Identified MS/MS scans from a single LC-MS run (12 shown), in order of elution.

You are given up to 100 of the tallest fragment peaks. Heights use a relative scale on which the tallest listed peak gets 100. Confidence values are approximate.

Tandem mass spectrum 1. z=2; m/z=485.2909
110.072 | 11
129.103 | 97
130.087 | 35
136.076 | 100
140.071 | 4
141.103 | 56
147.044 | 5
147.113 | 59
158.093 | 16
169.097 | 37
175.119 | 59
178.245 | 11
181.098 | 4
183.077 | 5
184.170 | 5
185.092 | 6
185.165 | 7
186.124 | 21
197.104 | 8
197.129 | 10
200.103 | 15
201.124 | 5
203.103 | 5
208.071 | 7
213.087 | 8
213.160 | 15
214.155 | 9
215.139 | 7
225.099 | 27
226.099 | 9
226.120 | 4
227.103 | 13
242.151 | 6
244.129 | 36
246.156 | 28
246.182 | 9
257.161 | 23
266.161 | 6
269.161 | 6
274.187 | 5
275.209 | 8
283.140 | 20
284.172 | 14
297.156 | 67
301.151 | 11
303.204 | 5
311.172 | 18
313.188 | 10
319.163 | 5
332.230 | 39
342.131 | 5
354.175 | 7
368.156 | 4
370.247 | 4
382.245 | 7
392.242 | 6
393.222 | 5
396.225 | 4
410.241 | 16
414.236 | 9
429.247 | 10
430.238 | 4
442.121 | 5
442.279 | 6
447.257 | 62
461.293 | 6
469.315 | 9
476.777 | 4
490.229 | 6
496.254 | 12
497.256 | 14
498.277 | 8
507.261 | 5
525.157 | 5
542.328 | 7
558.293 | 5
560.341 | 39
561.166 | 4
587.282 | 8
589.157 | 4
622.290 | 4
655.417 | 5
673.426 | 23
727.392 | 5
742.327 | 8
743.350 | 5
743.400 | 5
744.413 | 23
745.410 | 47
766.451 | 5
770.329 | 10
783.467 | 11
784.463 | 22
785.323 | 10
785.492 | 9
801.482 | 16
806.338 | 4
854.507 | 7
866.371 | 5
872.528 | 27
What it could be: {"PAQILDGKK": "secure, 99%"}
Modifications: none
Precursor mass error: +1.8 ppm
Backbone bonds with an ion: 8 of 8
Fragment annotation:
y(1)-H2O	129.103
y(1)-NH3	130.087
a(2)	141.103
y(1)	147.113
b(2)	169.097
a(3)	269.161
y(2)	275.209
b(3)	297.156
internal-DGK	301.151
internal-AQI	313.188
y(3)	332.230
a(4)	382.245
y(7)-H2O²⁺	392.242
b(4)	410.241
internal-LDGK	414.236
y(4)-H2O	429.247
y(4)	447.257
precursor-NH3²⁺	476.777
y(5)-H2O	542.328
y(5)	560.341
y(6)-H2O	655.417
y(6)	673.426
y(7)-H2O	783.467
y(7)-NH3	784.463
y(7)	801.482
y(8)-H2O	854.507
y(8)	872.528

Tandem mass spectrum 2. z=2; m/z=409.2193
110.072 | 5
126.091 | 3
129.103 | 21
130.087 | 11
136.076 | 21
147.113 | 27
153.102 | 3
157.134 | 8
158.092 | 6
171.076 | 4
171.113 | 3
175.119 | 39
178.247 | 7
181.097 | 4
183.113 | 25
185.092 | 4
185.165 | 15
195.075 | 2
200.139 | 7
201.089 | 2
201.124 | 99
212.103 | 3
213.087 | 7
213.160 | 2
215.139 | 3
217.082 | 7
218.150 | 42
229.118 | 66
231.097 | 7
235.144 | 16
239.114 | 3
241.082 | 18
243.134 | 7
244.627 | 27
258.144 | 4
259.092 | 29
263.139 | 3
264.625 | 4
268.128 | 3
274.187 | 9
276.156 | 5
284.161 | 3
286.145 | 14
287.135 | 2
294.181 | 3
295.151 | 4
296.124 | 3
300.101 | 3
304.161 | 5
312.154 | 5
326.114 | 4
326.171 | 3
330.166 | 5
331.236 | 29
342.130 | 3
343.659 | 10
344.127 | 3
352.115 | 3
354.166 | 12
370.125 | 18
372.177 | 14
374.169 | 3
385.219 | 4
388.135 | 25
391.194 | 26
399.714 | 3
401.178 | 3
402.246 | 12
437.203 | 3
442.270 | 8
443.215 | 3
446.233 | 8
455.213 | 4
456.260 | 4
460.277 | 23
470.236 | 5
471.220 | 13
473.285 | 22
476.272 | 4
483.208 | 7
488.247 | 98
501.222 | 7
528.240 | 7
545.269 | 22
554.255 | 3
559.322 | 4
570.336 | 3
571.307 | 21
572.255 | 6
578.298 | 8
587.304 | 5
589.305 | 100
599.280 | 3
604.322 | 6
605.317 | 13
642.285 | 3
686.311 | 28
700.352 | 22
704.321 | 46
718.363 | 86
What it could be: {"VEEELAK": "secure, 99%"}
Modifications: none
Precursor mass error: +1.4 ppm
Backbone bonds with an ion: 6 of 6
Fragment annotation:
y(1)-H2O	129.103
y(1)-NH3	130.087
y(1)	147.113
y(2)-H2O	200.139
a(2)	201.124
y(2)	218.150
b(2)	229.118
a(3)	330.166
y(3)	331.236
internal-EEL-H2O	354.166
internal-EEE-H2O	370.125
internal-EEL	372.177
internal-EEE	388.135
y(4)-H2O	442.270
internal-EELA	443.215
y(4)	460.277
internal-EEEL	501.222
y(5)-H2O	571.307
y(6)-H2O	700.352
y(6)	718.363

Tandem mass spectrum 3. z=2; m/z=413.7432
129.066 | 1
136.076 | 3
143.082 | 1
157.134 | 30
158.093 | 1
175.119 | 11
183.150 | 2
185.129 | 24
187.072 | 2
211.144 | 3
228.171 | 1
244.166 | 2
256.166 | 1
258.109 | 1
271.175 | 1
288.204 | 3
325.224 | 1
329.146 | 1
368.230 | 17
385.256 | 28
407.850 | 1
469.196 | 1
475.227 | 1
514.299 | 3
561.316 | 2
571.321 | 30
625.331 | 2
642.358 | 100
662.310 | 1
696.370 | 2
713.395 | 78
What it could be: {"IAAGEPLR": "secure, 99%"}
Modifications: none
Precursor mass error: +1.2 ppm
Backbone bonds with an ion: 7 of 7
Fragment annotation:
internal-AG	129.066
internal-AA	143.082
a(2)	157.134
y(1)-NH3	158.093
y(1)	175.119
internal-PL-CO	183.150
b(2)	185.129
internal-GE	187.072
internal-PL	211.144
a(3)	228.171
b(3)	256.166
internal-AGE	258.109
y(2)-NH3	271.175
y(2)	288.204
internal-AAGE	329.146
y(3)-NH3	368.230
y(3)	385.256
y(4)	514.299
y(5)	571.321
y(6)-NH3	625.331
y(6)	642.358
y(7)-NH3	696.370
y(7)	713.395

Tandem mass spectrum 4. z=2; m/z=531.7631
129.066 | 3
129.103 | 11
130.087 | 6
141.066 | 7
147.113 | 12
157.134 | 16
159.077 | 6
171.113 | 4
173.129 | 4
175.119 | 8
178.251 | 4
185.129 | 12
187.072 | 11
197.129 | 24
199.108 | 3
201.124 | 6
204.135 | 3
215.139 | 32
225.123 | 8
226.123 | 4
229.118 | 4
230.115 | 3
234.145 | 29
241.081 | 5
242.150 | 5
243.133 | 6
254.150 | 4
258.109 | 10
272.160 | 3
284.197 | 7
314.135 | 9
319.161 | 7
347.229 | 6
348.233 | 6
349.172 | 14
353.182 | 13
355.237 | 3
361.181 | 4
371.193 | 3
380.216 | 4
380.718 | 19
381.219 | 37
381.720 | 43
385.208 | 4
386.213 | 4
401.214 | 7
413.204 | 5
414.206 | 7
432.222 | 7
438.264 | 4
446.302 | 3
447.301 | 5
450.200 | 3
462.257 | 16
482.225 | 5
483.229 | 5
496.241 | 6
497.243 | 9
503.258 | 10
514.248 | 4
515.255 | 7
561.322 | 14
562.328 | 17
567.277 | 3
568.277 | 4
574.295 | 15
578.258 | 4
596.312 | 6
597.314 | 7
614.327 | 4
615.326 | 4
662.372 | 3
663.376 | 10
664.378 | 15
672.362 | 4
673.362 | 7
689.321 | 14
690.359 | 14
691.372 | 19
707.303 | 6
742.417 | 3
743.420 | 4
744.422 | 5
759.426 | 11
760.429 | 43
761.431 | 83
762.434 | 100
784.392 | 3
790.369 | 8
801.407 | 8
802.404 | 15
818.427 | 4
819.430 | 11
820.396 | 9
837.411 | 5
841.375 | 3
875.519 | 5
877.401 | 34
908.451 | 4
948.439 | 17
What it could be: {"EILEQMDGK": "probable, 90%"}
Modifications: none
Precursor mass error: +5.0 ppm
Backbone bonds with an ion: 7 of 8
Fragment annotation:
y(1)-H2O	129.103
y(1)-NH3	130.087
y(1)	147.113
y(2)	204.135
a(2)	215.139
b(2)-H2O	225.123
b(2)	243.133
y(3)	319.161
y(4)	450.200
y(5)	578.258
y(6)	707.303
y(7)	820.396
b(7)-H2O	841.375
Probably mixed in: ELQEVLDSK (2+), giving y(2) 234.145, y(3) 349.172, b(3) 371.193, y(4) 462.257, y(5) 561.322, y(7) 818.427

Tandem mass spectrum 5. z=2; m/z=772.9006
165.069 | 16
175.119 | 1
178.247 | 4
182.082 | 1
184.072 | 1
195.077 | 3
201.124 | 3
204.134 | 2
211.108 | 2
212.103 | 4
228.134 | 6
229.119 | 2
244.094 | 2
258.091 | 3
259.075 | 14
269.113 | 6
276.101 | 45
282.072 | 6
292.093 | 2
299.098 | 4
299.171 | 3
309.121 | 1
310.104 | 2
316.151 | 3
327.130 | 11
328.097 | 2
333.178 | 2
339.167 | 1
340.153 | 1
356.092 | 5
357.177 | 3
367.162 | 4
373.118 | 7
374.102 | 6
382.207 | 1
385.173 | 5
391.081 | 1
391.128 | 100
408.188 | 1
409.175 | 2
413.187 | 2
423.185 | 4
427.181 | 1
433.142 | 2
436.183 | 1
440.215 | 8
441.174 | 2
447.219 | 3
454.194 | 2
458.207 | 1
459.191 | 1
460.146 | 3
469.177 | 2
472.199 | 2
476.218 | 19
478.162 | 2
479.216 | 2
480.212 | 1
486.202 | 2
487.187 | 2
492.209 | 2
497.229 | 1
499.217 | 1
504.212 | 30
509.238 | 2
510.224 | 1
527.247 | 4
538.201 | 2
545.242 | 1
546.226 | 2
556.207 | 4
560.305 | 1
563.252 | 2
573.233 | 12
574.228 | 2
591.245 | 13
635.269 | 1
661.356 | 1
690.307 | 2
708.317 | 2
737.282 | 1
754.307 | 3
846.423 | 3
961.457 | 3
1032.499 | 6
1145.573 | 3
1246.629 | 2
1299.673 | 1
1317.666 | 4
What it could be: {"VQATLADGQTINADK": "probable, 90%"}
Modifications: none
Precursor mass error: +1.6 ppm
Backbone bonds with an ion: 10 of 14
Fragment annotation:
b(2)-NH3	211.108
b(2)	228.134
b(3)	299.171
y(3)-NH3	316.151
y(3)	333.178
b(4)-H2O	382.207
y(4)	447.219
y(5)	560.305
y(6)	661.356
y(8)	846.423
y(9)	961.457
y(10)	1032.499
y(11)	1145.573
y(12)	1246.629
y(13)	1317.666

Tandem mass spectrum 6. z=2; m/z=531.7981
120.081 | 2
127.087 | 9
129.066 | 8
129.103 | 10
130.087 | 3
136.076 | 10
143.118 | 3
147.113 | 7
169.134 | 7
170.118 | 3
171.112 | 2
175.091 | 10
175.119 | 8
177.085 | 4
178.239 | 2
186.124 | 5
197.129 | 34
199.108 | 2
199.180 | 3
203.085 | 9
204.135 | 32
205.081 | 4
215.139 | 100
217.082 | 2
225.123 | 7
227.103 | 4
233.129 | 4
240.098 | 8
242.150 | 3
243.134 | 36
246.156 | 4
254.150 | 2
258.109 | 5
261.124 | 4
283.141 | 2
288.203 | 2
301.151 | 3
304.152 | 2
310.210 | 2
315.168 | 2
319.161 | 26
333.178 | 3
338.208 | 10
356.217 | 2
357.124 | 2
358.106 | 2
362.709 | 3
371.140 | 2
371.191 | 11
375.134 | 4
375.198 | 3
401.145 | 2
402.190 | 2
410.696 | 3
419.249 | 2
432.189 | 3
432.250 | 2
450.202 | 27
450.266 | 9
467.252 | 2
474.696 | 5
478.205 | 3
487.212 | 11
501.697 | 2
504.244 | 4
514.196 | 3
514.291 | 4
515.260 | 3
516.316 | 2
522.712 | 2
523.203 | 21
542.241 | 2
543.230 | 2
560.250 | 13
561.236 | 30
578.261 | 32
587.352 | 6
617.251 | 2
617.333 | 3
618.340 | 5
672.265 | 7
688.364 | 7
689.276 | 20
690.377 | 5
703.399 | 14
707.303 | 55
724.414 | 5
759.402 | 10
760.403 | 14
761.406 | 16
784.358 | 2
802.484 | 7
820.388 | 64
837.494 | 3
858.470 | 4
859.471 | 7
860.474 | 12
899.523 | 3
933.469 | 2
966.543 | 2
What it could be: {"YPVGTIVEGK": "probable, 90%"}
Modifications: none
Precursor mass error: +5.6 ppm
Backbone bonds with an ion: 7 of 9
Fragment annotation:
y(1)-H2O	129.103
y(1)-NH3	130.087
immonium Y	136.076
y(1)	147.113
y(2)-H2O	186.124
y(2)	204.135
a(2)	233.129
b(2)	261.124
y(3)-H2O	315.168
y(3)	333.178
y(4)	432.250
y(9)²⁺	450.266
y(7)	703.399
b(8)	859.471
y(9)	899.523
Probably mixed in: AMVAAIEEAR (2+), giving y(1) 175.119, b(2) 203.085, y(2) 246.156, y(3) 375.198, y(4) 504.244, y(6) 688.364, y(7) 759.402, y(8) 858.470

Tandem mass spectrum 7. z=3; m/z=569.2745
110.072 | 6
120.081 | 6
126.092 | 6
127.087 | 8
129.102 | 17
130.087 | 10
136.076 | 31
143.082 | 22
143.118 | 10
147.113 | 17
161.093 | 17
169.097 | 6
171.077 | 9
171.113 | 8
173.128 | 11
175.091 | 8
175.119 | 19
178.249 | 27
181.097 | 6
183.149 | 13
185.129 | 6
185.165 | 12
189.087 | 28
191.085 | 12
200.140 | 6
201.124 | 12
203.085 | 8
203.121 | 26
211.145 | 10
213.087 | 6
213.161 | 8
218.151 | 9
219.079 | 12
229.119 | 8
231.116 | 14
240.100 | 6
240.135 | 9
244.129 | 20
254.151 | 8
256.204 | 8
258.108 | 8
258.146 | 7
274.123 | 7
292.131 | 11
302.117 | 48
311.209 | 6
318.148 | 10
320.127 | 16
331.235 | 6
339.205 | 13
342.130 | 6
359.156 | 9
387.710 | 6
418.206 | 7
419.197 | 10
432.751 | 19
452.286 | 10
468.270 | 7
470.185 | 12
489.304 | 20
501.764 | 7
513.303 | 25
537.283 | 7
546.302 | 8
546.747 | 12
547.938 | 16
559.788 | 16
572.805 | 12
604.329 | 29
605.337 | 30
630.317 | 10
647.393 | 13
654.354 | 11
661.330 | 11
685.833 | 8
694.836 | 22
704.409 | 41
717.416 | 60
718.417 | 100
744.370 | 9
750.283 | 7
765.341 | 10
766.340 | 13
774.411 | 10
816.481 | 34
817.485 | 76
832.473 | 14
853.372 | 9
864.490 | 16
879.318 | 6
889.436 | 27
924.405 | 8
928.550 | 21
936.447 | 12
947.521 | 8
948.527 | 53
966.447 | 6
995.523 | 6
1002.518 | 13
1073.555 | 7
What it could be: {"M(ox)AVEDAALDLDKENR": "probable, 90%"}
Modifications: oxidation on M1
Precursor mass error: +1.6 ppm
Backbone bonds with an ion: 12 of 14
Fragment annotation:
y(1)	175.119
a(2)	191.085
b(2)	219.079
b(3)-CH4SO	254.151
b(3)	318.148
y(6)²⁺	387.710
y(3)	418.206
y(8)²⁺	501.764
y(9)²⁺	537.283
y(4)	546.302
precursor-CH4SO³⁺	547.938
y(10)²⁺	572.805
y(11)²⁺	630.317
y(5)	661.330
y(12)-H2O²⁺	685.833
y(12)²⁺	694.836
y(13)²⁺	744.370
b(14)²⁺	766.340
y(6)	774.411
y(7)	889.436
y(8)	1002.518
y(9)	1073.555

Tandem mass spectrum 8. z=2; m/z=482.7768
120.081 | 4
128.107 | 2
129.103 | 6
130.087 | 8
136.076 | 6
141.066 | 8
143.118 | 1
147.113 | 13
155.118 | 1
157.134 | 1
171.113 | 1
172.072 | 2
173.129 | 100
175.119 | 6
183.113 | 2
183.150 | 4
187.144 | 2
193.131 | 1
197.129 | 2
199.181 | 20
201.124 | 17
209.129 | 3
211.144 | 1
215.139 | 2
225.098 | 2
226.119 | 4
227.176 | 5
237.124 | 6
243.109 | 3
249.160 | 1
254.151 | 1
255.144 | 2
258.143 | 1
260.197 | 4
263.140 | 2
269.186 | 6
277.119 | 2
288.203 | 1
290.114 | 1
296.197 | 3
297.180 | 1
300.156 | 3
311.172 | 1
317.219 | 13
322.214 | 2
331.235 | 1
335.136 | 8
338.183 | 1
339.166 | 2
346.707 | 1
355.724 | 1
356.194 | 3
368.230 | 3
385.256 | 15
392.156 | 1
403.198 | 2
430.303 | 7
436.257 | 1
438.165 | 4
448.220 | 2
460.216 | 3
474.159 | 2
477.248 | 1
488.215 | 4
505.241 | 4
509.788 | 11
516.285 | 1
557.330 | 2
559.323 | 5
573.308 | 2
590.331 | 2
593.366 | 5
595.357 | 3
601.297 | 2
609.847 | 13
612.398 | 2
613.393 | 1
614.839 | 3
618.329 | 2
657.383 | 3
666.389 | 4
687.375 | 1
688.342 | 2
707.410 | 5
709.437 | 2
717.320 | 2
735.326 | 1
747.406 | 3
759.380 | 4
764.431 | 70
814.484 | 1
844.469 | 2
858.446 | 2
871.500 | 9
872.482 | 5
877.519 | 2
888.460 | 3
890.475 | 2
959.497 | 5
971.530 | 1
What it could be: {"SLGNYIGIK": "secure, 99%"}
Modifications: none
Precursor mass error: +0.1 ppm
Backbone bonds with an ion: 8 of 8
Fragment annotation:
y(1)-H2O	129.103
y(1)-NH3	130.087
immonium Y	136.076
internal-LG-CO	143.118
y(1)	147.113
internal-LG	171.113
internal-GN	172.072
a(2)	173.129
b(2)-H2O	183.113
b(2)	201.124
b(3)	258.143
y(2)	260.197
y(3)	317.219
internal-GNY	335.136
y(4)	430.303
internal-LGNY	448.220
y(5)	593.366
y(6)	707.410
y(7)-NH3	747.406
y(7)	764.431
y(8)	877.519
Probably mixed in: ILTVFGTRPEAIK (3+), giving b(2) 227.176, y(3) 331.235, y(5) 557.330, y(7) 814.484, y(8) 871.500

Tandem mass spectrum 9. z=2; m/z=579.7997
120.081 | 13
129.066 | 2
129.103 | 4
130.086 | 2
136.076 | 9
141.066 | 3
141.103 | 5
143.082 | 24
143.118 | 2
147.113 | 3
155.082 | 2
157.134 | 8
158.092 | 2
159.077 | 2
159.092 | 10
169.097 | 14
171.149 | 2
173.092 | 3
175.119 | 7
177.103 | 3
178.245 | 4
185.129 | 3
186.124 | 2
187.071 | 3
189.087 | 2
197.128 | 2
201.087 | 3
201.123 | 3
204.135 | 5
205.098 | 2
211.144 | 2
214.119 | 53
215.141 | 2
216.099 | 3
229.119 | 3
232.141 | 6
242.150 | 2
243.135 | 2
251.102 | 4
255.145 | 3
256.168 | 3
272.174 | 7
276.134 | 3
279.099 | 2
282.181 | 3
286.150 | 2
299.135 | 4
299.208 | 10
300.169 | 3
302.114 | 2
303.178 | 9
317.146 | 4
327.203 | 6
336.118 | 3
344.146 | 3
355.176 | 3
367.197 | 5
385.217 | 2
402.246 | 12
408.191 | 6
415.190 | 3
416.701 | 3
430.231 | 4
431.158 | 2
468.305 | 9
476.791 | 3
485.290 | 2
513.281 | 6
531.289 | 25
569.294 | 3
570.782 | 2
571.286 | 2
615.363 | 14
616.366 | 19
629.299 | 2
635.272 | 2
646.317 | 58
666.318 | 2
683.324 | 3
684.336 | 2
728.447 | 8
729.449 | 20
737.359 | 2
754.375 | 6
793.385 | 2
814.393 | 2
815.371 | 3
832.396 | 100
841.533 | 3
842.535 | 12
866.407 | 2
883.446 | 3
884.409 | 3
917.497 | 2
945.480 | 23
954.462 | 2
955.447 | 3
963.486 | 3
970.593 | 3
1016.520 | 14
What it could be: {"AAALWDEVAGR": "secure, 99%"}
Modifications: none
Precursor mass error: +1.7 ppm
Backbone bonds with an ion: 9 of 10
Fragment annotation:
internal-AG	129.066
b(2)	143.082
internal-AL-CO	157.134
y(1)-NH3	158.092
immonium W	159.092
y(1)	175.119
internal-AL	185.129
a(3)	186.124
internal-EV-CO	201.123
b(3)	214.119
internal-EV	229.119
y(2)	232.141
internal-AAL	256.168
y(3)-NH3	286.150
a(4)	299.208
internal-LW	300.169
internal-WD	302.114
y(3)	303.178
b(4)	327.203
internal-DEV	344.146
y(4)-NH3	385.217
y(4)	402.246
y(7)-NH3²⁺	408.191
y(7)²⁺	416.701
internal-WDE	431.158
a(5)	485.290
b(5)	513.281
y(5)	531.289
precursor-NH3²⁺	571.286
y(6)	646.317
y(7)-NH3	815.371
y(7)	832.396
y(8)	945.480
y(9)	1016.520
Probably mixed in: TSQLIFPVPR (2+), giving b(2) 189.087, y(2) 272.174, b(3) 317.146, b(4) 430.231, y(5) 615.363, y(6) 728.447, y(7) 841.533

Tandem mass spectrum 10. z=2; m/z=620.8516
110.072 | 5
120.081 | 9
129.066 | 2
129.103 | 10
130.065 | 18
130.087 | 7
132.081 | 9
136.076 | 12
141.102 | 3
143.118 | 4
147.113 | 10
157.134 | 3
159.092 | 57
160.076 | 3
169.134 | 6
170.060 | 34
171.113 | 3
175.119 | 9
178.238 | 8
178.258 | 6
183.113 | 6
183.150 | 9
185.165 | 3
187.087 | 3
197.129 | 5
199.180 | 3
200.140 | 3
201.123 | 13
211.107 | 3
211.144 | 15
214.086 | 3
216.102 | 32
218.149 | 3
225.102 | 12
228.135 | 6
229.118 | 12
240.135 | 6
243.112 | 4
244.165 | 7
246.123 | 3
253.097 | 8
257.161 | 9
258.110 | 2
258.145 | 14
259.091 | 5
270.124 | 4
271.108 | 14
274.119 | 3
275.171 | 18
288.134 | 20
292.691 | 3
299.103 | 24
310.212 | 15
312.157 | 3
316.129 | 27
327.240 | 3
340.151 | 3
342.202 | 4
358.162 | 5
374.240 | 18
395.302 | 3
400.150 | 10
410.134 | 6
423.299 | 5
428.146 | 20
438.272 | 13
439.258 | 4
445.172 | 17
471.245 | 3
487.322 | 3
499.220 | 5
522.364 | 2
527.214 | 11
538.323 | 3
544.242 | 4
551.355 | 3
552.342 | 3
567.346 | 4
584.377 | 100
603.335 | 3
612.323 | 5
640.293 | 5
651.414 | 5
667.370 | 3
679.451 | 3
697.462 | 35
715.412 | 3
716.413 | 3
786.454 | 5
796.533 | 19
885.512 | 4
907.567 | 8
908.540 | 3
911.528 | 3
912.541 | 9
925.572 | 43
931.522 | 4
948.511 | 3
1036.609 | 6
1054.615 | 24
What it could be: {"WEEVLPLVQK": "secure, 99%"}
Modifications: none
Precursor mass error: +1.9 ppm
Backbone bonds with an ion: 9 of 9
Fragment annotation:
y(1)-H2O	129.103
y(1)-NH3	130.087
y(1)	147.113
immonium W	159.092
internal-LP-CO	183.150
internal-VQ-CO	200.140
internal-EV-CO	201.123
internal-EV-H2O	211.107
internal-LP	211.144
internal-VQ	228.135
internal-EV	229.118
y(2)-H2O	257.161
y(2)-NH3	258.145
internal-EE	259.091
y(2)	275.171
a(2)	288.134
y(5)²⁺	292.691
internal-VLP	310.212
b(2)	316.129
internal-EEV-H2O	340.151
internal-EVL	342.202
internal-EEV	358.162
y(3)	374.240
internal-VLPL	423.299
internal-PLVQ	438.272
internal-EVLP	439.258
b(3)	445.172
internal-EEVL	471.245
y(4)	487.322
b(4)	544.242
y(5)-NH3	567.346
y(5)	584.377
y(6)	697.462
y(7)	796.533
y(8)-H2O	907.567
y(8)-NH3	908.540
y(8)	925.572
b(8)-H2O	948.511
y(9)-H2O	1036.609
y(9)	1054.615

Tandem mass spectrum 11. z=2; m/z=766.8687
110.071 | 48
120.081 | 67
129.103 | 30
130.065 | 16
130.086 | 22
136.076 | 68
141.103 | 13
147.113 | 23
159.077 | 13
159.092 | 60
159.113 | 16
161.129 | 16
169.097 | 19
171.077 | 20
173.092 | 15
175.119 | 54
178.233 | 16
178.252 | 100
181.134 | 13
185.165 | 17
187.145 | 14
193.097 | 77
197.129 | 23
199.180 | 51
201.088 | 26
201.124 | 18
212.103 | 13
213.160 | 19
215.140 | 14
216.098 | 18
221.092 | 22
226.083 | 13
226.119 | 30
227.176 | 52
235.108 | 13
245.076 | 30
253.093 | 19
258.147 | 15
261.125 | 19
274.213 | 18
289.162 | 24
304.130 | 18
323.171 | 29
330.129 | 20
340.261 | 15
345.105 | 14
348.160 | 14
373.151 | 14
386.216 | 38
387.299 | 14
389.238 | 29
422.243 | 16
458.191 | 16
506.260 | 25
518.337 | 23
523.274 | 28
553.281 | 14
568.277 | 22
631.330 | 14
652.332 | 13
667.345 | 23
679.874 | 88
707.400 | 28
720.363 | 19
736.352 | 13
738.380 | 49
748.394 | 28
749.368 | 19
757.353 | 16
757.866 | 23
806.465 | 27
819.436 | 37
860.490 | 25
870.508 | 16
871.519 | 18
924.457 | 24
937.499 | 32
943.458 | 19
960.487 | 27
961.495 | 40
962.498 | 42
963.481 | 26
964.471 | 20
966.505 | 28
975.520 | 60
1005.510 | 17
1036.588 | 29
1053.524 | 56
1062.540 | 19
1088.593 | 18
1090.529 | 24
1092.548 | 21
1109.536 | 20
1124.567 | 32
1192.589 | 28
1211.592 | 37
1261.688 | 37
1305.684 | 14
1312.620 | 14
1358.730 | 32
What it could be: {"GYTSASFAEMVLEK": "secure, 99%"}
Modifications: none
Precursor mass error: +0.0 ppm
Backbone bonds with an ion: 9 of 13
Fragment annotation:
immonium F	120.081
y(1)-H2O	129.103
y(1)-NH3	130.086
immonium Y	136.076
y(1)	147.113
a(2)	193.097
b(2)	221.092
y(2)-H2O	258.147
b(3)-H2O	304.130
y(3)	389.238
y(6)	748.394
precursor-H2O²⁺	757.866
y(7)	819.436
y(8)	966.505
y(9)	1053.524
y(10)	1124.567
y(11)	1211.592
y(12)	1312.620

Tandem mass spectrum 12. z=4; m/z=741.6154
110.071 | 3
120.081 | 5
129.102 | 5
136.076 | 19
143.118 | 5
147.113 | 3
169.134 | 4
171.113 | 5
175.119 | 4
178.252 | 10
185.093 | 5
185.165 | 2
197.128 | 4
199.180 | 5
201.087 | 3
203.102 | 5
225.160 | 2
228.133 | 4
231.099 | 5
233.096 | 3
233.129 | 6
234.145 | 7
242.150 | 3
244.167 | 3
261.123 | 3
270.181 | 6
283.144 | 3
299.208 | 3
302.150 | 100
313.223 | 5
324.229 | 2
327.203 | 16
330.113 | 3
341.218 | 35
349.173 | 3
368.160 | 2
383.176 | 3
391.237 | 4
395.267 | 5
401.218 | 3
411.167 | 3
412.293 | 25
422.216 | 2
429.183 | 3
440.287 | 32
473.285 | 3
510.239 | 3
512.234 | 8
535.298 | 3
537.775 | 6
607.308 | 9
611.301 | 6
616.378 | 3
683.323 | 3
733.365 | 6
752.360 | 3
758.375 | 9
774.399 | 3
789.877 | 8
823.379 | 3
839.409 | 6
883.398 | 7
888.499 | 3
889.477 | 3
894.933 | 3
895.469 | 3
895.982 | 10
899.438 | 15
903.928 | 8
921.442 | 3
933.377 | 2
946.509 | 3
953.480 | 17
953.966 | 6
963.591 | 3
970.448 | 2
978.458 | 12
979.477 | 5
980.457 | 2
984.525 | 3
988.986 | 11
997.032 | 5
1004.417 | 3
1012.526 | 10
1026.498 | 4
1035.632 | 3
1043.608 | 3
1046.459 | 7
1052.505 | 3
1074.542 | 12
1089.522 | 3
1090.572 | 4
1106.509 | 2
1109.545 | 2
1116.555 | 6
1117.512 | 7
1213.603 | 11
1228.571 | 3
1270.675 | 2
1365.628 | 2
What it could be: {"EMSVVAEAGIAVEVGGVHAMHDATEGGLAR": "probable, 90%"}
Modifications: none
Precursor mass error: +1.6 ppm
Backbone bonds with an ion: 12 of 29
Fragment annotation:
immonium H	110.071
y(1)	175.119
a(2)	233.096
b(3)-H2O	330.113
b(4)-H2O	429.183
y(5)	473.285
y(13)²⁺	683.323
y(15)-H2O²⁺	752.360
y(8)	774.399
y(16)²⁺	789.877
y(17)²⁺	839.409
y(18)-H2O²⁺	894.933
y(18)²⁺	903.928
y(19)²⁺	953.480
y(20)-NH3²⁺	980.457
y(20)²⁺	988.986
y(10)	1026.498
y(23)²⁺	1109.545
y(12)	1228.571
y(13)	1365.628
Probably mixed in: IIGDHTDMYAQGYFVYDSK (3+), giving y(1) 147.113, y(2) 234.145, y(3) 349.173, y(4) 512.234, y(5) 611.301, y(6) 758.375, b(8) 883.398, y(7) 921.442, y(8) 978.458, b(9) 1046.459, y(9) 1106.509

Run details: Sample origin: Moorella thermoacetica ATCC 39073. Experimental condition: strain: ATCC 39073. The protease used was trypsin. The measurements used Orbitrap Fusion Lumos as the mass spectrometer and HCD for fragmentation.